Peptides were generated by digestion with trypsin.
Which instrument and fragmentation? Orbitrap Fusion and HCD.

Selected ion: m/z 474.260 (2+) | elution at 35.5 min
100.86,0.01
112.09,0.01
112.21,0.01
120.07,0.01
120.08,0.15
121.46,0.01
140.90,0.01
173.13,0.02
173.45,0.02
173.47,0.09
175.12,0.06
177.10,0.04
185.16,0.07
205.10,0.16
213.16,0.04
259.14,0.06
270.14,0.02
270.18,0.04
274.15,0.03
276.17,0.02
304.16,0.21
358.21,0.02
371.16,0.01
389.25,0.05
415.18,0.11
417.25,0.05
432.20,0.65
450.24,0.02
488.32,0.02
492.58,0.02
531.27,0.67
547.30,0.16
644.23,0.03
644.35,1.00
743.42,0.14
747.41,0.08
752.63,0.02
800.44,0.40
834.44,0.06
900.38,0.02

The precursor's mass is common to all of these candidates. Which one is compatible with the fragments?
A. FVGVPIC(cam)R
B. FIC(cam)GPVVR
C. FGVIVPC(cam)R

The peptide is FGVIVPC(cam)R (C). Count of matched b and y ions: 4 for A, 2 for B and 9 for C.

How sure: 99%
Assignments:
112.09 → imm R-NH3
120.08 → imm F
175.12 → y(1)
177.10 → a(2)
185.16 → int(VI-CO)
205.10 → b(2)
213.16 → int(VI)
270.18 → int(GVI)
276.17 → a(3)
304.16 → b(3)
389.25 → a(4)
415.18 → y(3)-NH3
417.25 → b(4)
432.20 → y(3)
531.27 → y(4)
644.35 → y(5)
743.42 → y(6)
800.44 → y(7)